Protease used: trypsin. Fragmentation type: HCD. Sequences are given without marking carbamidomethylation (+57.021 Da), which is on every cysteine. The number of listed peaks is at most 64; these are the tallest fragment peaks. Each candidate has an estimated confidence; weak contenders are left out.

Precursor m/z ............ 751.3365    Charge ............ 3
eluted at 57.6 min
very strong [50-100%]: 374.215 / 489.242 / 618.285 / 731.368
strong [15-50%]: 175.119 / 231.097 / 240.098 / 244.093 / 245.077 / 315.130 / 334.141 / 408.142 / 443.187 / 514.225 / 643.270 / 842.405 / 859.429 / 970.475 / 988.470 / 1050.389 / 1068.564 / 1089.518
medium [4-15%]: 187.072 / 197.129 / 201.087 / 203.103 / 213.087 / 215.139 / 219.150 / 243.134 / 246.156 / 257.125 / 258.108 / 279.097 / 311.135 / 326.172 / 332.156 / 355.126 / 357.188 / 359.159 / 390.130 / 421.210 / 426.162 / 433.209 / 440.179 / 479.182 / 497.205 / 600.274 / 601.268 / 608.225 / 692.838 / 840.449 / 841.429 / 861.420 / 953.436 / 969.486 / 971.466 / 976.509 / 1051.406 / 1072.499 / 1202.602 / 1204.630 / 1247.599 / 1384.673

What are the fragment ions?
* 618.285 = y5+
* 731.368 = y6+
* 489.242 = y4+
* 374.215 = y3+
* 1089.518 = y9+
* 988.470 = y8+
* 859.429 = y7+
* 175.119 = y1+
* 842.405 = y7-NH3+
* 643.270 = b6+
* 240.098 = EQ-H2O internal
* 245.077 = DE internal
* 408.142 = EYD internal
* 443.187 = b4+
* 514.225 = b5+
* 231.097 = TE internal
* 315.130 = b3+
* 244.093 = DQ internal
* 197.129 = LT-H2O internal
* 187.072 = b2+
* 279.097 = YD internal
* 246.156 = y2+
* 215.139 = LT internal
* 257.125 = QQ internal
* 243.134 = EL internal
* 201.087 = AE internal
* 600.274 = y5-H2O+
* 258.108 = EQ internal
* 359.159 = TEQ internal
* 357.188 = y3-NH3+
* 421.210 = y7-H2O++
* 390.130 = EYD-H2O internal
* 1072.499 = y9-NH3+
* 1202.602 = y10+
* 203.103 = TE-CO internal
* 426.162 = b4-NH3+
* 213.087 = TE-H2O internal
* 497.205 = b5-NH3+

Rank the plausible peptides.
1. ADQQAEYDELTEQLEDQAR (99%)

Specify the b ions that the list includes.
b2, b3, b4, b5 and b6.

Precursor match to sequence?
The expected m/z is 751.3365, making the error 0.0 ppm.